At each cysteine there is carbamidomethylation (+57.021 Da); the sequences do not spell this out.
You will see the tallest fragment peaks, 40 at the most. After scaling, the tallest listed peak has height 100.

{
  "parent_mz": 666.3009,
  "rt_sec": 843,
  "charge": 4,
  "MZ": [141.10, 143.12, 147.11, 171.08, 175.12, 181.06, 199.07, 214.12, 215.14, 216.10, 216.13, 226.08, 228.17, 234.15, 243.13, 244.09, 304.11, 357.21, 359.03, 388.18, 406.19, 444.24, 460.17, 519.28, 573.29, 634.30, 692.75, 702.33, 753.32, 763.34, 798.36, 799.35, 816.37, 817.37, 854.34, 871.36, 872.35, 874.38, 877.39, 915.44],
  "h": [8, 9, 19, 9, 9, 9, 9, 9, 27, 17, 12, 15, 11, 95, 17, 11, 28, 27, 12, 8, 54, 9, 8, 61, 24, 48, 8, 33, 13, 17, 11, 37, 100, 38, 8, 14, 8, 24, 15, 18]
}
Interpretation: KVESEENVNQDRNQDNEDIGDSK, very strong, 99%
PTMs: none
Formula: C104H168N34O48
Monoisotopic mass: 2661.1750 Da
Mass error: -0.2 ppm
Matched intensity: 80%
Cleavages seen: 15 of 22
From protein: Golgi phosphoprotein 3-like (GOLPH3L, A6H7F6)
Taxon: Bos taurus
Measured neutral mass: 2661.174 Da
Stretches of unproven order: K1-V2, S4-E5, D11-D15, G20-D21
Fragment annotation: 816.37 (b7), 234.15 (y2), 519.28 (y5), 406.19 (y4), 634.30 (y6), 817.37 (y14^2), 799.35 (b7-NH3), 702.33 (b6), 357.21 (b3), 573.29 (b5), 874.38 (y15^2), 147.11 (y1), 915.44 (b8), 763.34 (y7), 216.10 (int(EN-CO)), 226.08 (int(EN-H2O)), 877.39 (y8), 753.32 (y13^2), 216.13 (y2-H2O), 244.09 (int(EN)), 228.17 (b2), 798.36 (b7-H2O), 214.12 (int(NV)), 388.18 (y4-H2O), 460.17 (int(SEEN))

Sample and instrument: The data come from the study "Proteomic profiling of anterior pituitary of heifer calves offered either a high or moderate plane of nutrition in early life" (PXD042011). Origin (species): Bos taurus. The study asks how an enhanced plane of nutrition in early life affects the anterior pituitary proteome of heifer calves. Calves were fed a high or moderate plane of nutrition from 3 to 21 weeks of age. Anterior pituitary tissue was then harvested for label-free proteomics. Sample conditions: material: anterior pituitary; time: 21 weeks of age. Peptides were produced with trypsin as the protease. The peptide ions were fragmented by HCD; the mass spectrometer was Q Exactive HF.